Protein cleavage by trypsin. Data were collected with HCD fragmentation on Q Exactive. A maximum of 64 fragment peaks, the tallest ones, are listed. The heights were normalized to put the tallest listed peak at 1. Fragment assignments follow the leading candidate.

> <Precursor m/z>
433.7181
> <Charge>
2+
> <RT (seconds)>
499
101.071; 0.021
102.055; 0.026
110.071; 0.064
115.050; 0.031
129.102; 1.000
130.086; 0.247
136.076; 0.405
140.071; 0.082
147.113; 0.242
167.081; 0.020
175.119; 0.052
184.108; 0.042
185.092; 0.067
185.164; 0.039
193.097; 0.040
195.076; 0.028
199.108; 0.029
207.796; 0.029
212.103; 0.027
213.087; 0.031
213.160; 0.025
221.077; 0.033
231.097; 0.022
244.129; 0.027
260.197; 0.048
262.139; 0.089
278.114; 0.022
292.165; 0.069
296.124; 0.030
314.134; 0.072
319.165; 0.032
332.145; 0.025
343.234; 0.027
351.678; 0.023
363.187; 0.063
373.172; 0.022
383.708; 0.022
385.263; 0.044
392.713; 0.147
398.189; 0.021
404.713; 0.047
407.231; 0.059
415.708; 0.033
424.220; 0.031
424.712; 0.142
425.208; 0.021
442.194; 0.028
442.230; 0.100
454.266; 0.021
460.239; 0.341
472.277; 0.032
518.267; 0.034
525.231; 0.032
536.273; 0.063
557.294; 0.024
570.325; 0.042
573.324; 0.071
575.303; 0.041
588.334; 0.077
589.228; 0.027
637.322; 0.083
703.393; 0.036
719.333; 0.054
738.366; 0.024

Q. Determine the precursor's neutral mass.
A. Evaluating 2 × (m/z − 1.00728) gives 865.422 Da.

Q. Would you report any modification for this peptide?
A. Yes. Modification(s): oxidation on M5.

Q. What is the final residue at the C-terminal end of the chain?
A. K = lysine.

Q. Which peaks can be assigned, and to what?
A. a_1+ = 101.071 | imm. E = 102.055 | y_1-H2O+ = 129.102 | y_1-NH3+ = 130.086 | y_1+ = 147.113 | b_2-H2O+ = 212.103 | b_2-NH3+ = 213.087 | y_2+ = 260.197 | b_3-NH3+ = 314.134 | y_5++ = 319.165 | int. TTE = 332.145 | y_3-CH4SO+ = 343.234 | y_3+ = 407.231 | p-H2O++ = 424.712 | p-NH3++ = 425.208 | b_4-H2O+ = 442.194 | y_4-CH4SO+ = 472.277 | y_4-H2O+ = 518.267 | y_4+ = 536.273 | y_5-CH4SO+ = 573.324 | b_5-H2O+ = 589.228 | y_5+ = 637.322 | y_6+ = 738.366

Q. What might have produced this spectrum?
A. QTTEM[Oxidation]LK
Conf.: secure, 99%
Next best: none